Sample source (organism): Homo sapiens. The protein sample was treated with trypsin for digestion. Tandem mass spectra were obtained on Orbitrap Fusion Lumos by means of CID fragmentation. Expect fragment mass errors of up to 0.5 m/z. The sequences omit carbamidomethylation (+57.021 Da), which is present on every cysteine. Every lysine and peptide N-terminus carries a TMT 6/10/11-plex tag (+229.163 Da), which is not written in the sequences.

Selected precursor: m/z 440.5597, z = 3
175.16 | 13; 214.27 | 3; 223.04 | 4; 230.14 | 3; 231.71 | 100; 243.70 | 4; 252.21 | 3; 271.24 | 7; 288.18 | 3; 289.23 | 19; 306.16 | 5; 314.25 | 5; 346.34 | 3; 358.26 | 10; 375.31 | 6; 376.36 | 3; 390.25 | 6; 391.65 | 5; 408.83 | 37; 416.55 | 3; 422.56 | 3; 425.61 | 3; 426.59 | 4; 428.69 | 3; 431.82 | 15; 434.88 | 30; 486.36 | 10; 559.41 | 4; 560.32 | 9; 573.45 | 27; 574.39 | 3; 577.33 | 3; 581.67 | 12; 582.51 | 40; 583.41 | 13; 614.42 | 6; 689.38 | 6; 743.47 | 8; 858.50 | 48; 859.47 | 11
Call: QQQEDMRR [confident]
Backbone bonds with an ion: 6 of 7
Precursor neutral mass: 1318.657 Da
Peaks accounted for:
175.16 | 13 = y1+; 214.27 | 3 = ?; 223.04 | 4 = ?; 230.14 | 3 = ?; 231.71 | 100 = y3++; 243.70 | 4 = ?; 252.21 | 3 = ?; 271.24 | 7 = ?; 288.18 | 3 = ?; 289.23 | 19 = y4++; 306.16 | 5 = ?; 314.25 | 5 = y2-NH3+; 346.34 | 3 = ?; 358.26 | 10 = b1+; 375.31 | 6 = ?; 376.36 | 3 = ?; 390.25 | 6 = ?; 391.65 | 5 = ?; 408.83 | 37 = y6-H2O++; 416.55 | 3 = ?; 422.56 | 3 = ?; 425.61 | 3 = ?; 426.59 | 4 = ?; 428.69 | 3 = ?; 431.82 | 15 = ?; 434.88 | 30 = parent-H2O+++; 486.36 | 10 = b2+; 559.41 | 4 = ?; 560.32 | 9 = y4-NH3+; 573.45 | 27 = b7++; 574.39 | 3 = ?; 577.33 | 3 = y4+; 581.67 | 12 = ?; 582.51 | 40 = ?; 583.41 | 13 = ?; 614.42 | 6 = b3+; 689.38 | 6 = y5-NH3+; 743.47 | 8 = b4+; 858.50 | 48 = b5+; 859.47 | 11 = b5+ 13C